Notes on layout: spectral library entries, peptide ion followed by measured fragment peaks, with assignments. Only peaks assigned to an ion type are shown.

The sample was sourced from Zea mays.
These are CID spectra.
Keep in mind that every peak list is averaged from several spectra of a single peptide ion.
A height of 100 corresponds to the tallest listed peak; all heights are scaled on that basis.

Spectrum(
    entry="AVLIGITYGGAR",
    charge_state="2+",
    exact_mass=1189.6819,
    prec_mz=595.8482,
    mz_array=[360.193, 369.279, 397.274, 426.300, 454.297, 523.255, 607.278, 624.301, 737.384, 776.392, 777.381, 794.404, 890.465, 907.487, 1020.571],
    intensity_array=[3, 3, 3, 2, 3, 10, 2, 31, 17, 2, 2, 100, 1, 38, 15],
    assignment=["y4", "a4", "b4", "a5", "b5", "y5", "y6-NH3", "y6", "y7", "y8-H2O", "y8-NH3", "y8", "y9-NH3", "y9", "y10"]
)
Est. probability: 99%

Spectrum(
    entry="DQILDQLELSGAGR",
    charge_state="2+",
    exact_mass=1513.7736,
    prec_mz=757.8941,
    mz_array=[244.088, 360.192, 429.211, 447.224, 560.308, 585.281, 636.343, 689.348, 713.335, 802.432, 826.419, 930.488, 955.459, 1028.488, 1045.514, 1158.598, 1271.677],
    intensity_array=[37, 18, 14, 37, 48, 20, 15, 80, 20, 60, 22, 44, 16, 11, 100, 58, 17],
    assignment=["b2", "y4", "y5-H2O", "y5", "y6", "b5", "y12++", "y7", "b6", "y8", "b7", "y9", "b8", "y10-NH3", "y10", "y11", "y12"]
)
Est. probability: 99%

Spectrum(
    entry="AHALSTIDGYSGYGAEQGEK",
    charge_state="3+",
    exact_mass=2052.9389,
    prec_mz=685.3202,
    mz_array=[280.134, 441.197, 461.228, 480.250, 513.222, 549.755, 558.760, 563.285, 578.266, 581.295, 590.269, 661.305, 676.367, 679.307, 694.379, 718.326, 809.404, 848.416, 866.425, 881.387, 938.409, 1001.490, 1007.429, 1025.440, 1029.487, 1116.519, 1173.540],
    intensity_array=[9, 9, 10, 9, 13, 7, 13, 18, 9, 20, 16, 20, 15, 15, 16, 100, 20, 6, 67, 31, 57, 6, 6, 53, 19, 6, 9],
    assignment=["b3", "y8++", "y4", "b5", "y10++", "b11-H2O++", "b11++", "b6-H2O", "b12-H2O++", "b6", "y5", "y6", "b7-H2O", "p-H2O+++", "b7", "y7", "b8", "b9-H2O", "b9", "y8", "y9", "a10", "y10-H2O", "y10", "b10", "b11", "b12"]
)
Est. probability: 99%